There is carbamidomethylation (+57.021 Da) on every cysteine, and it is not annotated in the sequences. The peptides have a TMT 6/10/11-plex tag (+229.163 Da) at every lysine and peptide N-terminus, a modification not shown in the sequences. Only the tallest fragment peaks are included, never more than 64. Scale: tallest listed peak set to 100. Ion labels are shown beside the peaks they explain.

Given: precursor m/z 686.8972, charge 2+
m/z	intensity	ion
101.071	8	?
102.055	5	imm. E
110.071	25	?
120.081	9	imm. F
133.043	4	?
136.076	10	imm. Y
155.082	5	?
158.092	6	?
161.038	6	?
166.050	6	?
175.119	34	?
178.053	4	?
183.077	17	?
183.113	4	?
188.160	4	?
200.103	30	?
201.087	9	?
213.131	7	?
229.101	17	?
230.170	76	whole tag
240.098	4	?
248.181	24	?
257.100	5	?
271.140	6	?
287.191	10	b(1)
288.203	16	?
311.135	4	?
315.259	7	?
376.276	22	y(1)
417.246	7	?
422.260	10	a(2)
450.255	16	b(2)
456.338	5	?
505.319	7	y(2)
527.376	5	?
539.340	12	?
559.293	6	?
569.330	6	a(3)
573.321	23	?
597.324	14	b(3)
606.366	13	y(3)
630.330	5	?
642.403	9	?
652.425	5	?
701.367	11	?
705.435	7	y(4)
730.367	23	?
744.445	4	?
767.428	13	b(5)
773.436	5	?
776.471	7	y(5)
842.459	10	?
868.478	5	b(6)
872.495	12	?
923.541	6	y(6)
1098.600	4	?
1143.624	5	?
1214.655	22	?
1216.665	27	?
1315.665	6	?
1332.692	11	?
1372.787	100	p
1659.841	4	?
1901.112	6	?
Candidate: GYFAVTEK
Posterior probability: 0.99
Could also be: -
Mods: only the fixed ones
Chemical formula: C59[13C]8H103N11[15N]2O17
Error: -0.4 ppm
Cleavages seen: 7 of 7
Protein: Protein flightless-1 homolog (FLII, Q13045)
Location: 1174-1181
Species: Homo sapiens
Order not fixed by the main ion series: none

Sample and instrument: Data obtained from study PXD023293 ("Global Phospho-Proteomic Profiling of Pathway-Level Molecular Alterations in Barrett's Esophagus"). Organism of origin: Homo sapiens. The sample: material: esophageal biopsy; multiplexed: Barrett's esophagus, paired adjacent normal and non-Barrett's control biopsies. Cleaved with trypsin. Recorded on Q Exactive HF-X. Peaks come from MaxQuant's processed lists, in which most multiply charged fragments are given as 1+.